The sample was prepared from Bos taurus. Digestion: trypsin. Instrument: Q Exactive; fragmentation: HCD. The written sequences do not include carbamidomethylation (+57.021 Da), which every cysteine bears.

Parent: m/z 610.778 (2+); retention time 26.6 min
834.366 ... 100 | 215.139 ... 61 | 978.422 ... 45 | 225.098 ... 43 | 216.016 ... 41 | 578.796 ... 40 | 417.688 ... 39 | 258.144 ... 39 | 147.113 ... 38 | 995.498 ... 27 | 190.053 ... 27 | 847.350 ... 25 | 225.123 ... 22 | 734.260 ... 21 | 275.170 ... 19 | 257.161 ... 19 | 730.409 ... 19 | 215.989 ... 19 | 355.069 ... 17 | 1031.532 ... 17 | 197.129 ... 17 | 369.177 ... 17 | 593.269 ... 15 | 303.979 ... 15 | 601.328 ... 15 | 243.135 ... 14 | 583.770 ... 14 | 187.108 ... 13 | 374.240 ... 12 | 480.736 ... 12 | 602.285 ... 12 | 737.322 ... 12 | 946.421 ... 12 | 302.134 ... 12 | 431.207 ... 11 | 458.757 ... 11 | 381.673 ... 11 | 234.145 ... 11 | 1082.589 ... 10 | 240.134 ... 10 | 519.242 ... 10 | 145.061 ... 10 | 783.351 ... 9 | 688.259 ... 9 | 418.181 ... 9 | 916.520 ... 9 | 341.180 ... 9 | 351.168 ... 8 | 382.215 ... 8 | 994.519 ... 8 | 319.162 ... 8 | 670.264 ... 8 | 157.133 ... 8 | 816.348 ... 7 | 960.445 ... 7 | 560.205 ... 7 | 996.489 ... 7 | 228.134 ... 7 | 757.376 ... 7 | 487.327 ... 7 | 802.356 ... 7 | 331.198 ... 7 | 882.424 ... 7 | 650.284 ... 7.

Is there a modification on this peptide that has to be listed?
Negative.

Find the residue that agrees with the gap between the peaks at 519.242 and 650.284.
The observed gap, 131.042, agrees with the residue mass of methionine (M), 131.040.

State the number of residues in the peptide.
It has 11 residues.

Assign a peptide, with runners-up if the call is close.
EIGSPSMDEQK
Confidence in the match: 99%
Alternative assignments: n/a

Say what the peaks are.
[(834.366, "y7+"), (215.139, "a2+"), (978.422, "y9+"), (417.688, "y7++"), (258.144, "y2-NH3+"), (147.113, "y1+"), (225.123, "b2-H2O+"), (275.170, "y2+"), (257.161, "y2-H2O+"), (369.177, "b4-H2O+"), (243.135, "b2+"), (737.322, "y6+"), (519.242, "y4+"), (688.259, "int(PSMDEQ)"), (560.205, "int(PSMDE)"), (650.284, "y5+")]

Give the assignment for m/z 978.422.
The peak at m/z 978.422 is assigned to y9+, which represents the last 9 residues (GSPSMDEQK), charge 1+.

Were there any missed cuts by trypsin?
No missed sites.

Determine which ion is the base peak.
m/z 834.366 is identified as y7+, representing the last 7 residues (PSMDEQK), charge 1+.